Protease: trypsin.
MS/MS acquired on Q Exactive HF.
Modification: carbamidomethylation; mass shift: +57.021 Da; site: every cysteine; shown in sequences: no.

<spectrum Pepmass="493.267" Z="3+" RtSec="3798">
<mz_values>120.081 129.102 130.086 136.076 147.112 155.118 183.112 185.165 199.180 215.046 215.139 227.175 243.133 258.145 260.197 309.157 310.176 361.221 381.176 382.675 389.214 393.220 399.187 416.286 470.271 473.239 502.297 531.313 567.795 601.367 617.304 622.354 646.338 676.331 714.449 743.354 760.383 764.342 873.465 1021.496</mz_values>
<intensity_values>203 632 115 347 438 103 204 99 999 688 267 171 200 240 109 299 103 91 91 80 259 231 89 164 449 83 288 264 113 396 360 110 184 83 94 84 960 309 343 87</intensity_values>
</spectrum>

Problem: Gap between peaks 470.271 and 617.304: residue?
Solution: The observed gap, 147.033, agrees with the residue mass of methionine (M) with oxidation, 147.035.

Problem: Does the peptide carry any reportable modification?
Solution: Yes. What should be reported: oxidation on M5 and oxidation on M6.

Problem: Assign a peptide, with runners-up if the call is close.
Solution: {"RLEAM[Oxidation]M[Oxidation]IVLNQK": "99%"}

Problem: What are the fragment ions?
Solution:
| m/z | ion |
|---|---|
| 147.11 | y1+ +K |
| 389.21 | y3+ +NQ |
| 502.30 | y4+ +L |
| 601.37 | y5+ +V |
| 714.45 | y6+ +I |
| 470.27 | b4+ |
| 617.30 | b5+ +M[Oxidation] |
| 309.16 | b5++ |
| 764.34 | b6+ +M[Oxidation] |
| 382.68 | b6++ |
| 129.10 | y1-H2O+ |
| 130.09 | y1-NH3+ |
| 258.15 | y2-NH3+ |